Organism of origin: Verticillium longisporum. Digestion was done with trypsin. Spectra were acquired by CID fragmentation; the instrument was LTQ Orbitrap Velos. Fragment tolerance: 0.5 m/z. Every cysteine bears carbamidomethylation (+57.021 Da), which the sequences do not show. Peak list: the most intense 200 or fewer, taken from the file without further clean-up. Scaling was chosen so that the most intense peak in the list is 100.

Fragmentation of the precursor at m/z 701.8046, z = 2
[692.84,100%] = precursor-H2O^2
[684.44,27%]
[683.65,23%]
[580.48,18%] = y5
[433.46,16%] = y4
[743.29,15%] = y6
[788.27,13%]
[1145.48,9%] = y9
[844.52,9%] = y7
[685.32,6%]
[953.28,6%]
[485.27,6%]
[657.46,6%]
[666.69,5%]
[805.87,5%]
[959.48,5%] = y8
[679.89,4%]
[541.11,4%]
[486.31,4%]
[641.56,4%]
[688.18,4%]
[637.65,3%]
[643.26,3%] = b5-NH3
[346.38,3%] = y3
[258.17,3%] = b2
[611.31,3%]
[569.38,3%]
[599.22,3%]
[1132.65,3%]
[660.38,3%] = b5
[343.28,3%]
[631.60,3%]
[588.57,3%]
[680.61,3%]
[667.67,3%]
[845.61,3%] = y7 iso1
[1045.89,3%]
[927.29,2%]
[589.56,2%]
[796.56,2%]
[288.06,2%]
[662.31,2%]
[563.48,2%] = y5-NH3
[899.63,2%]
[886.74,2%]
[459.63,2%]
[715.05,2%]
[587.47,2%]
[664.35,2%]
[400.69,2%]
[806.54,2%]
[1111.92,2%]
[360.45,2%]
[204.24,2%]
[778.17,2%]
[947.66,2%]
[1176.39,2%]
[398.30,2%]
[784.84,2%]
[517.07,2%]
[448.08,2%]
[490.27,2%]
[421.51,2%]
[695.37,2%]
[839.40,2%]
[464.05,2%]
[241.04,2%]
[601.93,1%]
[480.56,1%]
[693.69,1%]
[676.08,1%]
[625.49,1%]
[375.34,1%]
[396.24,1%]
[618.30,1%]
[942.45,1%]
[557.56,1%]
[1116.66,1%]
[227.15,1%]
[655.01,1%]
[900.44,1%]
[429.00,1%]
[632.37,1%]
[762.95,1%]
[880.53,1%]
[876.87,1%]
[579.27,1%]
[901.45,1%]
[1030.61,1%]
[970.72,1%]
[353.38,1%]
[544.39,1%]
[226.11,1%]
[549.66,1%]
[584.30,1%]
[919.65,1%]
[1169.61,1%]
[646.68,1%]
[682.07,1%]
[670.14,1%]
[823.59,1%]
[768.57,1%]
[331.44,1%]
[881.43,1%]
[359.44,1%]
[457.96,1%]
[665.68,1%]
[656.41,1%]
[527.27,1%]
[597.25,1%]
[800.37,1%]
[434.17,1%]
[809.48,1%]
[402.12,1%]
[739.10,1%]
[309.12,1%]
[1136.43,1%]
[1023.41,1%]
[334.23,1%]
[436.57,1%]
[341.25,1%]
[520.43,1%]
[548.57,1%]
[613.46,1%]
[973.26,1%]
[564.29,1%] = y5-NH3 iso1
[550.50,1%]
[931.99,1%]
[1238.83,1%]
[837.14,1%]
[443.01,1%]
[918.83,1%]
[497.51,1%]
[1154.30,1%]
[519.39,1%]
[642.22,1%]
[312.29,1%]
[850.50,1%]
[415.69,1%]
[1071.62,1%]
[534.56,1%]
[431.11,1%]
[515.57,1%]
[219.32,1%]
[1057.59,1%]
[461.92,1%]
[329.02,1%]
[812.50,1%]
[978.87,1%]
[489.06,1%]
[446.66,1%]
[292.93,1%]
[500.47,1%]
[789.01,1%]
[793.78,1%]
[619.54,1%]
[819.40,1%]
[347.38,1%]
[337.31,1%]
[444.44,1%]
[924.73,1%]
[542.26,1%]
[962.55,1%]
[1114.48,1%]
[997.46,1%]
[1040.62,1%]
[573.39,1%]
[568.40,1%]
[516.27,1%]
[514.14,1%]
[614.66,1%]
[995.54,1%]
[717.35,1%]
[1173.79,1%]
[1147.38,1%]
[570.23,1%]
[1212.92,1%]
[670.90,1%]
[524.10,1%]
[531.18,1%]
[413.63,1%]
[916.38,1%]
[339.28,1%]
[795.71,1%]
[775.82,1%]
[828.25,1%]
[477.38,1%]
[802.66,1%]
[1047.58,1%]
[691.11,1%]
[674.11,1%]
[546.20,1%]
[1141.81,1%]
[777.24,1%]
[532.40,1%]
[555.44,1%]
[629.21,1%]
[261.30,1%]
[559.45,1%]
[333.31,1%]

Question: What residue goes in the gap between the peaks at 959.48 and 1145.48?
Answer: Between the peaks lies a gap of 186.00, matching tryptophan (W), for which the residue mass is 186.08.

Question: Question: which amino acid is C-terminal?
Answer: Arginine, symbol R.

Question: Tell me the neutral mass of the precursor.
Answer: By the relation M = (m/z − 1.00728) × 2, M is 1401.595 Da.

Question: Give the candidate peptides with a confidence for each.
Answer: QEWDTYFSNGR
Confidence: secure

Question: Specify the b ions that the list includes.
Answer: b2 and b5.

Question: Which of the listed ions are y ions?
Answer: y3, y4, y5, y6, y7, y8 and y9.